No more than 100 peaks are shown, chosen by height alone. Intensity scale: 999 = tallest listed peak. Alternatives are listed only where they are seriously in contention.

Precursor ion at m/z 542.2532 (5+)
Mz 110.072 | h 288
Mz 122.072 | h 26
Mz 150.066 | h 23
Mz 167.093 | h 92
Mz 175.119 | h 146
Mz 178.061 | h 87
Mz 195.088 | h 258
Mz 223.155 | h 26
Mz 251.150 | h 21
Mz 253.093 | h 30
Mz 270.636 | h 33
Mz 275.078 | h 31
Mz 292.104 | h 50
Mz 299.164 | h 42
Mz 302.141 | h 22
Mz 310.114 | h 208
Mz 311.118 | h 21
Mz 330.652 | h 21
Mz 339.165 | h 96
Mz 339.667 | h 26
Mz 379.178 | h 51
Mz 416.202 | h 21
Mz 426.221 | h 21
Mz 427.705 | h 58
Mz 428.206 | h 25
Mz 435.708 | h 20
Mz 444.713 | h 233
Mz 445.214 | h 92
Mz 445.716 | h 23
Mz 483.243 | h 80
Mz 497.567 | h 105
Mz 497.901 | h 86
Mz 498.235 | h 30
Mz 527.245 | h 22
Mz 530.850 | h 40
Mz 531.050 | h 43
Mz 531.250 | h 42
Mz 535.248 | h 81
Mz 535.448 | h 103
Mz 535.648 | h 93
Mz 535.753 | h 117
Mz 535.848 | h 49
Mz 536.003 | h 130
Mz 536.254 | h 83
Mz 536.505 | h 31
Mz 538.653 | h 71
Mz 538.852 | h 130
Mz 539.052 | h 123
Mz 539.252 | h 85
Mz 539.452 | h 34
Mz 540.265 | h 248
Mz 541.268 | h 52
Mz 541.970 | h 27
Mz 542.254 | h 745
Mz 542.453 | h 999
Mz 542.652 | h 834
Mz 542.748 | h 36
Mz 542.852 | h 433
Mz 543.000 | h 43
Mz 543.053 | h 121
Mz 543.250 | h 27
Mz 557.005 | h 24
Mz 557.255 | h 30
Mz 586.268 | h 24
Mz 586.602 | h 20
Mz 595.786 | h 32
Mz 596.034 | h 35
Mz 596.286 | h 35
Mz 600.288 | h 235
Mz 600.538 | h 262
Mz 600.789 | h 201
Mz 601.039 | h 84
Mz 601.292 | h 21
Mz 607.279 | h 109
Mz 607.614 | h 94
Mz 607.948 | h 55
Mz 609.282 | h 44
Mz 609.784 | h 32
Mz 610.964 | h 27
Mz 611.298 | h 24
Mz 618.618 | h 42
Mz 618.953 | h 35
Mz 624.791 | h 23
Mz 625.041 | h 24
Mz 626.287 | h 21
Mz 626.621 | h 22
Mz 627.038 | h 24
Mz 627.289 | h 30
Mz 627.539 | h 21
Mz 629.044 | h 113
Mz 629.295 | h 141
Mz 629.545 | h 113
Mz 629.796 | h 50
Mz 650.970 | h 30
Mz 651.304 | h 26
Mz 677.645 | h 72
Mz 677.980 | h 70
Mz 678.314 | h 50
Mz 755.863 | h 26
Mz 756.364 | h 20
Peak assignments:
110.07,imm H
167.09,a2
175.12,y1
195.09,b2
253.09,internal HD
270.64,y6^2
292.10,b3-18
302.14,b5^2
310.11,b3
311.12,b3 M+1
330.65,b6^2
339.17,y7^2
339.67,y7^2 M+1
379.18,b7^2
416.20,y9^2
426.22,y4
427.71,b8^2
428.21,b8^2 M+1
444.71,y10^2
445.21,y10^2 M+1
445.72,y10^2 M+2
483.24,y5
497.57,y15^3
497.90,y15^3 M+1
498.24,y15^3 M+2
530.85,y25^5
531.05,y25^5 M+1
531.25,y25^5 M+2
535.75,b10-18^2
536.25,b10-18^2 M+1
538.65,parent-18^5
538.85,parent-17^5
539.05,parent-17^5 M+1
539.25,parent-17^5 M+2
539.45,parent-17^5 M+3
540.27,y6
541.27,y6 M+1
542.25,parent^5
542.45,parent^5 M+1
542.65,parent^5 M+2
542.85,parent^5 M+3
586.27,y17^3
586.60,y17^3 M+1
607.28,b16^3
607.61,b16^3 M+1
607.95,b16^3 M+2
609.28,b11^2
609.78,b11^2 M+1
618.62,y18^3
618.95,y18^3 M+1
626.29,b17^3
626.62,b17^3 M+1
650.97,y19^3
651.30,y19^3 M+1
677.65,b19^3
677.98,b19^3 M+1
678.31,b19^3 M+2
755.86,b13^2
756.36,b13^2 M+1
Possible sequences:
  GHDHRGPPPHEHRGHDGPGHGGGGHR | very strong, 99%
Mods: none; Formula: C111H159N49O33; Share of listed intensity explained: 73%; Source protein: Serine/threonine-protein phosphatase 1 regulatory subunit 10 (PPP1R10, Q96QC0); Protein's organism: Homo sapiens; Observed mass: 2706.230 Da; Residues the ladder does not order: H4-R5, H10-E11, H12-R13, G14-D16, P18-G19, G23-H25

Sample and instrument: Organism(s): Homo sapiens. The sample: strain: U2OS; material: cells; method: Q Exactive HF; fraction: F3. Peptides were produced with trypsin as the protease. MS2 fragmentation method: HCD.